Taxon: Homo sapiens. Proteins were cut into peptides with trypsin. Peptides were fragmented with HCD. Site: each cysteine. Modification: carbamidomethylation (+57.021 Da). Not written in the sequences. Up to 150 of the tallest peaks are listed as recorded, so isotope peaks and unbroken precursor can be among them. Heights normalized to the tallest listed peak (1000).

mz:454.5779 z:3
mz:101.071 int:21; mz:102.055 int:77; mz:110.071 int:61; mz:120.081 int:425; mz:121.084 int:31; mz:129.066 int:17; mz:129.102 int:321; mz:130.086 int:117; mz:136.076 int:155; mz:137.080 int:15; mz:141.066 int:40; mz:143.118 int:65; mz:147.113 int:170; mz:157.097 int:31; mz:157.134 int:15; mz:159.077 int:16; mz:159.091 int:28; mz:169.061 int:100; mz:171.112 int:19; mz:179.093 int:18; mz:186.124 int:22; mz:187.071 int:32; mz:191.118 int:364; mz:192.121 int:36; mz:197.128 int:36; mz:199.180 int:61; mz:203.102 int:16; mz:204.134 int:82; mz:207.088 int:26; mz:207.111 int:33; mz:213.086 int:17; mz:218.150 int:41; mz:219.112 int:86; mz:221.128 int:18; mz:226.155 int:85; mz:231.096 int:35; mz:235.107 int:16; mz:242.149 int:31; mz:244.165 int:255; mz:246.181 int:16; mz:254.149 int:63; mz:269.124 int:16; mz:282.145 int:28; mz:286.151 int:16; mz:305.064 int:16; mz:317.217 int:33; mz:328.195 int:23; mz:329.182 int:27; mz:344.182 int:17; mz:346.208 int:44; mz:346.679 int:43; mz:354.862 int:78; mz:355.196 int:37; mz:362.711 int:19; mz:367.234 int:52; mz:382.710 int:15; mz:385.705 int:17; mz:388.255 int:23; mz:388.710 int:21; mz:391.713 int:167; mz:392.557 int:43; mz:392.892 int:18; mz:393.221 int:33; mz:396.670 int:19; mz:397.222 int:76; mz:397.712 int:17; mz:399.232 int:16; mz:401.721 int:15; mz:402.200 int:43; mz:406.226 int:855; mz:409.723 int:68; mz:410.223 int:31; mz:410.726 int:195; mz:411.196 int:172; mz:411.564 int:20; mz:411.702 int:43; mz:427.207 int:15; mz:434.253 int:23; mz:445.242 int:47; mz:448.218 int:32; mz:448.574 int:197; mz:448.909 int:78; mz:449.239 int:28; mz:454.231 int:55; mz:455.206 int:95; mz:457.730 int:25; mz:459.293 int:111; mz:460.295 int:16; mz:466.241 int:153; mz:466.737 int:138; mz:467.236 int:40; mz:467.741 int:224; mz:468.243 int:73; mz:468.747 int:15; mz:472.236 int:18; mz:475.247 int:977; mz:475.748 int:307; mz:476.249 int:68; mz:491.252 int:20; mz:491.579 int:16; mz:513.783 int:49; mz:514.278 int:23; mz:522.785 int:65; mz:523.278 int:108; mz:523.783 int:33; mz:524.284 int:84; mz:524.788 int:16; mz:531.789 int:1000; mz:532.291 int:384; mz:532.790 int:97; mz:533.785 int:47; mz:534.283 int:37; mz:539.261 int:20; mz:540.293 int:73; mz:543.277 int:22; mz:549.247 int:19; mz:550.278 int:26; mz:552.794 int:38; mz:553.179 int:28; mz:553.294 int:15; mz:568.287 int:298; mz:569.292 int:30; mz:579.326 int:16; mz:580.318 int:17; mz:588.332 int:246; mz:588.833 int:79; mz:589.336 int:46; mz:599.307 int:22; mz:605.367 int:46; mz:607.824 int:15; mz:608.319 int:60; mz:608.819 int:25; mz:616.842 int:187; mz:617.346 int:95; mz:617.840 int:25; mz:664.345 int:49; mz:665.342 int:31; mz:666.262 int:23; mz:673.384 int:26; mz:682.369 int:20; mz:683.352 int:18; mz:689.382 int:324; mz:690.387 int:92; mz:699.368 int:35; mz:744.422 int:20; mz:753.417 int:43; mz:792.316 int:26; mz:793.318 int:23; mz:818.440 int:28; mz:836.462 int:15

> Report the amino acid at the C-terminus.
Lysine (K).

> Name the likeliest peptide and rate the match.
EGLIERTERMK (confidence 99%)

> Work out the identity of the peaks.
531.79 y8++
475.25 y7++
532.29 y8++ isotope
129.10 y1-H2O
475.75 y7++ isotope
588.33 y9++
448.57 parent-H2O+++
410.73 y6++
616.84 y10++
147.11 y1
466.24 y7-H2O++
466.74 y7-NH3++
130.09 y1-NH3
523.28 y8-NH3++
169.06 b2-H2O
532.79 y8++ 2nd isotope
617.35 y10++ isotope
588.83 y9++ isotope
354.86 y8+++
448.91 parent-H2O+++ isotope
102.06 a1
476.25 y7++ 2nd isotope
143.12 GL-CO internal
522.79 y8-H2O++
664.35 y5
533.79 b9-H2O++
589.34 y9++ 2nd isotope
392.56 y9+++
467.24 y7-NH3++ isotope
534.28 b9-H2O++ isotope
355.20 y8+++ isotope
231.10 TE internal
523.78 y8-NH3++ isotope
187.07 b2
282.15 b3-H2O
449.24 parent-H2O+++ 2nd isotope
434.25 y3
599.31 b10-H2O++
411.56 y10+++
171.11 GL internal
392.89 y9+++ isotope
213.09 TE-H2O internal
399.23 IER internal
203.10 TE-CO internal
579.33 y9-H2O++
159.08 a2
286.15 ER internal
401.72 y6-H2O++